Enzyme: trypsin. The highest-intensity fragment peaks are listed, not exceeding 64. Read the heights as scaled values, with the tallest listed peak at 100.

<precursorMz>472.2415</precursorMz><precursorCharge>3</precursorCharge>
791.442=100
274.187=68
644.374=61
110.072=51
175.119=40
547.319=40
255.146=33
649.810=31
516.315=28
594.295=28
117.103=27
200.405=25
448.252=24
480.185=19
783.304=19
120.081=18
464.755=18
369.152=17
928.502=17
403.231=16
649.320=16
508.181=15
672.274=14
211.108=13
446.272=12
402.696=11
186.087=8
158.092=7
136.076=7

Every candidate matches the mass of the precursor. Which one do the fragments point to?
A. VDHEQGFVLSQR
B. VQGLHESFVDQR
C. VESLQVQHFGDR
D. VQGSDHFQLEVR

The answer is D.

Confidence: 0.99
What each peak is: imm H (110.072), imm F (120.081), y1-NH3 (158.092), y1 (175.119), int QG (186.087), b2-NH3 (211.108), y2 (274.187), y3 (403.231), y7++ (464.755), y4 (516.315), y10++ (594.295), y5 (644.374), y11-H2O++ (649.320), y11-NH3++ (649.810), y6 (791.442), y7 (928.502)